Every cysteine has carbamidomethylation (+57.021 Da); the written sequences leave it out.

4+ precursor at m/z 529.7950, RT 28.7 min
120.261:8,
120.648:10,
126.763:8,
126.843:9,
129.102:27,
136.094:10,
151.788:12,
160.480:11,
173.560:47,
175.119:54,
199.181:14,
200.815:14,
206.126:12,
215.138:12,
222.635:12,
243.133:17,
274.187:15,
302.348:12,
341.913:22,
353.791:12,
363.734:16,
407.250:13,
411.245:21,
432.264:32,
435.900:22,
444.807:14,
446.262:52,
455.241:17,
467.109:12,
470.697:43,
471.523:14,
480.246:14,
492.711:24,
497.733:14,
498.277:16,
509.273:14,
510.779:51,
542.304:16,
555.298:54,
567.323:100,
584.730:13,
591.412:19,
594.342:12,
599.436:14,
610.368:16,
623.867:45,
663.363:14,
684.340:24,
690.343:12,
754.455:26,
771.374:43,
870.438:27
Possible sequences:
  KRQEVIHELIVSEGSHVR (prob. 99%)
Modifications: none
Elemental formula: C91H154N30O28
Precursor error: -1.9 ppm
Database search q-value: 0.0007
Neutral mass: 2115.151 Da
Residues the ladder does not order: R2-E4, V5-I6
Assigned peaks:
y_1 175.119
y_2 274.187
y_3 411.245
y_3²⁺ 206.126
y_4 498.277
y_5 555.298
y_6 684.340
y_7 771.374
y_8 870.438
y_17³⁺ 663.363
b_4 542.304
b_6 754.455
b_7²⁺ 446.262
b_8²⁺ 510.779
b_9²⁺ 567.323
b_10²⁺ 623.867
int(EL-CO) 215.138
int(EL) 243.133

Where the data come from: The protein sample was treated with trypsin for digestion. Instrument = Orbitrap Fusion.